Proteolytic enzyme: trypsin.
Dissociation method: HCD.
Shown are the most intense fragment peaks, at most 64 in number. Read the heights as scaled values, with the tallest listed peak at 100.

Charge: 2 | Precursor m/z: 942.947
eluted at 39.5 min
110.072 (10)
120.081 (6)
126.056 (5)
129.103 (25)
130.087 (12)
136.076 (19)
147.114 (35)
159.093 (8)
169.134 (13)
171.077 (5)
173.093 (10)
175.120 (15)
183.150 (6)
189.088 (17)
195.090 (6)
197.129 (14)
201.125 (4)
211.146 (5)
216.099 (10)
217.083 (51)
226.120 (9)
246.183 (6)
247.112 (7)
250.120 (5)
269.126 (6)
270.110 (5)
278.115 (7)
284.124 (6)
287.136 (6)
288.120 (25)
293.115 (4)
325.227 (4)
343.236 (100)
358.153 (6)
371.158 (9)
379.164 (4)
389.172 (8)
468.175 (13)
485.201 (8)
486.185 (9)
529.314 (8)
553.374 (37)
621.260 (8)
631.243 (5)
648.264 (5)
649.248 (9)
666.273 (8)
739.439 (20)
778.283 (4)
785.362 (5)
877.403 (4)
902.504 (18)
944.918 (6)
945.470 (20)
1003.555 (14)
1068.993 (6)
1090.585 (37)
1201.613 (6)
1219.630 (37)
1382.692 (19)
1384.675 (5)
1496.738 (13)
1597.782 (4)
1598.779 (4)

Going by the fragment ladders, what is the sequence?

The uncharged mass of the precursor at m/z 942.947 (2+) is 1883.879 Da.

y ions: C-terminus first, starting mass water plus a proton (19.018):
y1 147.114: +128.096 = K
y2 246.183: +99.069 = V
y3 343.236: +97.053 = P
y5 553.374: +210.138 = possibly L/I + P
y(n) 739.439: +186.065 = possibly W, or A + D, or E + G
y(n) 902.504: +163.065 = Y
y(n) 1003.555: +101.051 = T
y(n) 1090.585: +87.030 = S
y(n) 1219.630: +129.045 = E
y(n) 1382.692: +163.062 = Y
y(n) 1496.738: +114.046 = N
y(n) 1597.782: +101.044 = T
Remainder from the last y ion to MH+: 287.10 = a gap, not read here

b series, N-terminal residue first, counted from a proton (1.007):
b2 217.083: +216.076 = possibly C + L/I, or D + T, or E + S
b3 288.120: +71.037 = A
b4 389.172: +101.052 = T
b6 666.273: +277.101 = possibly N + Y

Putting the steps together: <gap 216.076>ATNYESTY<gap 186.065><gap 210.138>PVK. This is not a full sequence.

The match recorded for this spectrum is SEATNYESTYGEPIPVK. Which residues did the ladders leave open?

- SE: calculated 216.075, observed 216.076
- GE: calculated 186.064, observed 186.065
- PI: calculated 210.137, observed 210.138
Its calculated mass is 1883.879 Da, and the precursor gives 1883.879.

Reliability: 0.99
Assignments:
ion	m/z
y1-18	129.103
y1-17	130.087
immonium Y	136.076
y1	147.114
int(PV-28)	169.134
int(AT)	173.093
int(PI-28)	183.150
a2	189.088
int(PV)	197.129
int(PI)	211.146
int(TN)	216.099
b2	217.083
y2	246.183
int(NY-28)	250.120
int(ATN-18)	269.126
b3-18	270.110
int(NY)	278.115
int(GEP)	284.124
int(ATN)	287.136
b3	288.120
int(YE)	293.115
y3-18	325.227
y3	343.236
b4-18	371.158
int(TNY)	379.164
b4	389.172
b5-18	485.201
b5-17	486.185
y5	553.374
b6-18	648.264
b6-17	649.248
b6	666.273
y7	739.439
y8	902.504
y9	1003.555
y10	1090.585
y11-18	1201.613
y11	1219.630
y12	1382.692
y13	1496.738
y14	1597.782
y14 M+1	1598.779